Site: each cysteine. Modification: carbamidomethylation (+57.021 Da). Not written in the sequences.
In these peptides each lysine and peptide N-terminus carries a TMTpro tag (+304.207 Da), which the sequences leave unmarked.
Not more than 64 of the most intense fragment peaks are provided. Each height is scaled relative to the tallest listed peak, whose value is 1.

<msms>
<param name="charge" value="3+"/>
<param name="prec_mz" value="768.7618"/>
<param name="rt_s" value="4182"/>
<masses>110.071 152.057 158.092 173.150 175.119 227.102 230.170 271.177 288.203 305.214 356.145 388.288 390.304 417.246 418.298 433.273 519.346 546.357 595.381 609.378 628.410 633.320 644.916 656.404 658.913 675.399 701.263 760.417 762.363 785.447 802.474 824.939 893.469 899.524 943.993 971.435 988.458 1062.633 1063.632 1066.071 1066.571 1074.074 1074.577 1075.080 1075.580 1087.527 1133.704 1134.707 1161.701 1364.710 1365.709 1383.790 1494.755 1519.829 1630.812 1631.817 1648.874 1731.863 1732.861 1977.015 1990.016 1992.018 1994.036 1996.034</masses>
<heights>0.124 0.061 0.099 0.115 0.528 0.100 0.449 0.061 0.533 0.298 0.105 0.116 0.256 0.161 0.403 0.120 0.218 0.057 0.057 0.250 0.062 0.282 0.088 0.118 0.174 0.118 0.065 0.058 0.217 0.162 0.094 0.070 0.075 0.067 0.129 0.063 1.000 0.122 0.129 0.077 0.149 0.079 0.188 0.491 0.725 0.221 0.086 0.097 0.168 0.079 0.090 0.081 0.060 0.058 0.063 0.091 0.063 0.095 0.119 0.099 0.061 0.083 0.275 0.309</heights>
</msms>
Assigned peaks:
  175.12 y1 +R
  288.20 y2 +L
  417.25 y3 +E
  633.32 y5 +SE
  762.36 y6 +E
  988.46 y8 +PE
  1087.53 y9 +V
  1519.83 y10 +K
  760.42 y10(2+)
  1648.87 y11 +E
  824.94 y11(2+)
  893.47 y12(2+) +H
  943.99 y13(2+) +T
  418.30 b1 +I
  519.35 b2 +T
  656.40 b3 +H
  785.45 b4 +E
  609.38 b5(2+) +K
  658.91 b6(2+) +V
  158.09 y1-NH3
  271.18 y2-NH3
  971.44 y8-NH3
  390.30 a1
  628.41 a3
  227.10 internal-PE
  356.15 internal-PEE
  701.26 internal-PEESEE
  110.07 H immonium
  305.21 cleaved tag
Top candidate: ITHEKVPEESEELR (firm)
Modifications: only the fixed ones; Elemental formula: C88[13C]14H168N22[15N]4O33; Calculated mass: 2303.2618 Da; Precursor mass error: +0.8 ppm; Explained intensity: 54%; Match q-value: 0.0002; From protein: Titin (TTN, Q8WZ42); Position in protein: 1985-1998; Taxon: Homo sapiens; Neutral mass: 2303.264 Da; Order taken from the database: P7-E8, S10-E11

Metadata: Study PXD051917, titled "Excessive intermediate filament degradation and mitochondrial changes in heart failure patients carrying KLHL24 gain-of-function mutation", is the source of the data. The sample was obtained from Homo sapiens. Peptides were produced with trypsin as the protease. Note that the data were acquired on Orbitrap Exploris 480 with HCD fragmentation.